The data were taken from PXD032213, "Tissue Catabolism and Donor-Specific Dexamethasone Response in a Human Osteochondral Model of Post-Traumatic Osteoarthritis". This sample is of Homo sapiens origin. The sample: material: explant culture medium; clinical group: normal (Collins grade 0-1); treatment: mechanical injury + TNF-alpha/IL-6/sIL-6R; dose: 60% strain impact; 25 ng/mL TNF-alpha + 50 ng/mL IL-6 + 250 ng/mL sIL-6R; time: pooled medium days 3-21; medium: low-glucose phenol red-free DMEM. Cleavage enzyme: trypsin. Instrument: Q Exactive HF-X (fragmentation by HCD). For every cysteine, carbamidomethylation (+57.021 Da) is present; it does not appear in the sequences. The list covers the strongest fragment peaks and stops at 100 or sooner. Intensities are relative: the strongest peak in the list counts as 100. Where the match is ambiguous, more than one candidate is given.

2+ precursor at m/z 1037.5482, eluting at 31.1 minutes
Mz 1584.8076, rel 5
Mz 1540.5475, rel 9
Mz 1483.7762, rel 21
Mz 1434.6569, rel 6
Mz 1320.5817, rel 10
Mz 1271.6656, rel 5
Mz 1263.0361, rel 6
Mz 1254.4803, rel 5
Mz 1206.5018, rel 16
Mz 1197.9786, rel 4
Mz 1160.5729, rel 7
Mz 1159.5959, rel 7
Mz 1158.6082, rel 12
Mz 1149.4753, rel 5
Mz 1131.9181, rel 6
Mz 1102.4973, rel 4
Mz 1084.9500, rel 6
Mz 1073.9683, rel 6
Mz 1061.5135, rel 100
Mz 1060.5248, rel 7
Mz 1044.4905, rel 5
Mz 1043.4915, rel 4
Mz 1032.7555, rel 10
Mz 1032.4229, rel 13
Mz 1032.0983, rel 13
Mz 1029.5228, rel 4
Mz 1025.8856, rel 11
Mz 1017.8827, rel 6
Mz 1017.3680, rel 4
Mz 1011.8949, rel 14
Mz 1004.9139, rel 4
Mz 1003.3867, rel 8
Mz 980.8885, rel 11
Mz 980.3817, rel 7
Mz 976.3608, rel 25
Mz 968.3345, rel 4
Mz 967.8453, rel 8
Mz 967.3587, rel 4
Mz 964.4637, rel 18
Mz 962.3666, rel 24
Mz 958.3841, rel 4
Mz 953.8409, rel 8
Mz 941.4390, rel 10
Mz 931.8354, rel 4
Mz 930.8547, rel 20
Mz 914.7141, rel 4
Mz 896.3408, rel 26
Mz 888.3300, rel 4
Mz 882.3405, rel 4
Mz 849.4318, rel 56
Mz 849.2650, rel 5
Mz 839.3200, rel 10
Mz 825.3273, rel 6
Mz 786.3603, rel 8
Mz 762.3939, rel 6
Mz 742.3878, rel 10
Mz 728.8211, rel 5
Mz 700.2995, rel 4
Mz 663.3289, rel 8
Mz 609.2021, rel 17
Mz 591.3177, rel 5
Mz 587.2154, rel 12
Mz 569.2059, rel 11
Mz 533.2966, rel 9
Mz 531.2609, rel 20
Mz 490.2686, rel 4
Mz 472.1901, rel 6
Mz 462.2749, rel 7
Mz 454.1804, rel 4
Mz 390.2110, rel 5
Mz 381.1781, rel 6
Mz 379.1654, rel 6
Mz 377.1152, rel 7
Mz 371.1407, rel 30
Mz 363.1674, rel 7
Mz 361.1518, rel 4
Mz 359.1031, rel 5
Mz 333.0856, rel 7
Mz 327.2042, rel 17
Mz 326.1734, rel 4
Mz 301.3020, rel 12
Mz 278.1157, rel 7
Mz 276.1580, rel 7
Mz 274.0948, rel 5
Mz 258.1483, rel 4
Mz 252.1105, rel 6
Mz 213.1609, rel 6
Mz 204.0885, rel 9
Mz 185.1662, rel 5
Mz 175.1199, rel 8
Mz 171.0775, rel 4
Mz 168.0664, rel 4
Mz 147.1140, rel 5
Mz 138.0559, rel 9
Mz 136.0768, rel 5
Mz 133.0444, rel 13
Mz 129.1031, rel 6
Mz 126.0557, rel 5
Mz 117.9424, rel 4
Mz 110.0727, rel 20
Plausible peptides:
#1 IVNYTPDLPKDAVDSAVEK 0.90
Precursor mass error: +9.1 ppm
Explained intensity: 14%
Cleavages seen: 8 of 18
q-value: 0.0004
Protein match: Stromelysin-1 (MMP3, P08254)
Order not fixed by the main ion series: I1-V2, P6-L8, P9-D14, S15-V17
Fragment annotation:
- y1, 147.1140
- y2, 276.1580
- y5, 533.2966
- y11, 1158.6082
- y14, 1483.7762
- y14++, 742.3878
- y15, 1584.8076
- b2, 213.1609
- b3, 327.2042
- b4, 490.2686
- b5, 591.3177
- y1-H2O, 129.1031
- y2-H2O, 258.1483
- b14-H2O++, 762.3939
- a2, 185.1662
- a4, 462.2749
- Y immonium, 136.0768